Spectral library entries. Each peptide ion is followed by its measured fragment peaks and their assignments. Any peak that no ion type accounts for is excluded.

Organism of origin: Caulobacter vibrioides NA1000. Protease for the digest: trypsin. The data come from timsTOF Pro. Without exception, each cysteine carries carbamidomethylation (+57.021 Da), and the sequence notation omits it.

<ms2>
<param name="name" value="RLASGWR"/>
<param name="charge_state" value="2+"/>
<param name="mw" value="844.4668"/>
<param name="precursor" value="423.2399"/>
<msms>
  <p mass="336.19" intensity="2" ion="b6^2"/>
  <p mass="344.17" intensity="3" ion="y2-NH3"/>
  <p mass="418.22" intensity="3" ion="y3"/>
  <p mass="428.26" intensity="2" ion="b4"/>
  <p mass="485.28" intensity="20" ion="b5"/>
  <p mass="505.25" intensity="4" ion="y4"/>
  <p mass="559.26" intensity="3" ion="y5-NH3"/>
  <p mass="576.29" intensity="14" ion="y5"/>
  <p mass="653.34" intensity="3" ion="b6-H2O"/>
  <p mass="671.36" intensity="7" ion="b6"/>
  <p mass="672.35" intensity="3" ion="y6-NH3"/>
  <p mass="689.38" intensity="13" ion="y6"/>
  <p mass="845.47" intensity="100" ion="parent"/>
</msms>
</ms2>
Chance of being right: 99%

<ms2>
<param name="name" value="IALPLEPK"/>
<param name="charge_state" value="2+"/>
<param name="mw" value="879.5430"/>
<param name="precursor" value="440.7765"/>
<msms>
  <p mass="244.16" intensity="11" ion="y2"/>
  <p mass="292.17" intensity="7" ion="y5^2"/>
  <p mass="355.20" intensity="55" ion="y3-H2O"/>
  <p mass="375.72" intensity="6" ion="y7-NH3^2"/>
  <p mass="395.27" intensity="9" ion="b4"/>
  <p mass="453.27" intensity="10" ion="int(LPLE)"/>
  <p mass="486.29" intensity="7" ion="y4"/>
  <p mass="565.34" intensity="10" ion="y5-H2O"/>
  <p mass="583.35" intensity="100" ion="y5"/>
  <p mass="696.43" intensity="19" ion="y6"/>
  <p mass="767.46" intensity="31" ion="y7"/>
</msms>
</ms2>
Chance of being right: 99%

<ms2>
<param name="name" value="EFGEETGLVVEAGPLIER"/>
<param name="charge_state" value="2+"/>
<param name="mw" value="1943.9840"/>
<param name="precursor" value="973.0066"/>
<msms>
  <p mass="463.18" intensity="12" ion="b4"/>
  <p mass="574.21" intensity="7" ion="b5-H2O"/>
  <p mass="627.38" intensity="10" ion="y5"/>
  <p mass="675.26" intensity="17" ion="b6-H2O"/>
  <p mass="684.40" intensity="56" ion="y6"/>
  <p mass="693.26" intensity="8" ion="b6"/>
  <p mass="750.29" intensity="6" ion="b7"/>
  <p mass="755.44" intensity="31" ion="y7"/>
  <p mass="845.37" intensity="15" ion="b8-H2O"/>
  <p mass="863.38" intensity="19" ion="b8"/>
  <p mass="884.49" intensity="30" ion="y8"/>
  <p mass="962.44" intensity="27" ion="b9"/>
  <p mass="964.00" intensity="18" ion="parent-H2O^2"/>
  <p mass="983.55" intensity="67" ion="y9"/>
  <p mass="1082.62" intensity="39" ion="y10"/>
  <p mass="1945.00" intensity="100" ion="parent"/>
</msms>
</ms2>
Chance of being right: 90%

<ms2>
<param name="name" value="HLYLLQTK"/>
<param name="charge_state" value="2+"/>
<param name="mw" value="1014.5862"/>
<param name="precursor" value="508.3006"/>
<msms>
  <p mass="223.15" intensity="39" ion="a2"/>
  <p mass="242.15" intensity="6" ion="int(LQ)"/>
  <p mass="248.16" intensity="45" ion="y2"/>
  <p mass="251.15" intensity="54" ion="b2"/>
  <p mass="277.15" intensity="34" ion="int(LY)"/>
  <p mass="343.20" intensity="7" ion="int(LQT)"/>
  <p mass="355.23" intensity="9" ion="int(LLQ)"/>
  <p mass="358.21" intensity="14" ion="y3-H2O"/>
  <p mass="359.19" intensity="28" ion="y3-NH3"/>
  <p mass="376.22" intensity="23" ion="y3"/>
  <p mass="390.24" intensity="31" ion="int(LYL)"/>
  <p mass="396.20" intensity="62" ion="b3-H2O"/>
  <p mass="414.21" intensity="60" ion="b3"/>
  <p mass="472.27" intensity="7" ion="y4-NH3"/>
  <p mass="489.30" intensity="42" ion="y4"/>
  <p mass="518.30" intensity="23" ion="int(YLLQ)"/>
  <p mass="527.30" intensity="94" ion="b4"/>
  <p mass="602.39" intensity="36" ion="y5"/>
  <p mass="612.39" intensity="21" ion="a5"/>
  <p mass="622.37" intensity="9" ion="b5-H2O"/>
  <p mass="640.38" intensity="45" ion="b5"/>
  <p mass="740.44" intensity="7" ion="a6"/>
  <p mass="747.44" intensity="6" ion="y6-H2O"/>
  <p mass="748.42" intensity="7" ion="y6-NH3"/>
  <p mass="765.45" intensity="100" ion="y6"/>
  <p mass="768.44" intensity="32" ion="b6"/>
  <p mass="869.49" intensity="10" ion="b7"/>
  <p mass="870.49" intensity="10" ion="b7 isotope"/>
  <p mass="878.53" intensity="42" ion="y7"/>
</msms>
</ms2>
Chance of being right: 99%